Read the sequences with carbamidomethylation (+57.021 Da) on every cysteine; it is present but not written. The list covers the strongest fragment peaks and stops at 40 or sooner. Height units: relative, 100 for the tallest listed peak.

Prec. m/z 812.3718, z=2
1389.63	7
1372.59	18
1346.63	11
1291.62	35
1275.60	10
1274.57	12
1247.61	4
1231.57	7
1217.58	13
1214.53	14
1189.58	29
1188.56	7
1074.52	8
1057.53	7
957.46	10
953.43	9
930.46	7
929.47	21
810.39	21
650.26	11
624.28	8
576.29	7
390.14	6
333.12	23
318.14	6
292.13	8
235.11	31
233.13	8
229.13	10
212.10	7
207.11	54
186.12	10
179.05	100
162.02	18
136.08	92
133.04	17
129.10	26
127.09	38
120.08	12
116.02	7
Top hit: YAGTNFRFPYGK(carb)C, 0.90
PTMs: carbamylation on K12
Elemental formula: C74H102N20O20S
Calculated mass: 1622.7300 Da
Error: -0.6 ppm
Share of listed intensity explained: 67%
Backbone bonds with an ion: 7 of 12
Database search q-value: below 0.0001
Source protein: Enolase (DPMN_159151, A0A9D4IQG2)
Location: 424-436
Taxon: Dreissena polymorpha
Observed mass: 1622.729 Da
Peaks accounted for: 120.08 (imm(F)), 133.04 (imm(C(cam))), 136.08 (imm(Y)), 179.05 (y1), 207.11 (a2), 229.13 (int GK(carb)), 235.11 (b2), 292.13 (b3), 318.14 (int PYG), 333.12 (y2-NH3), 390.14 (y3-NH3), 650.26 (y5-NH3), 810.39 (b7), 929.47 (a8), 953.43 (y7-NH3), 957.46 (b8), 1189.58 (a10), 1214.53 (y9-NH3), 1217.58 (b10), 1231.57 (y9), 1389.63 (y11)

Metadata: The biological source of the sample is Dreissena polymorpha. The proteins were cleaved with trypsin. The mass spectrometer was Q Exactive HF.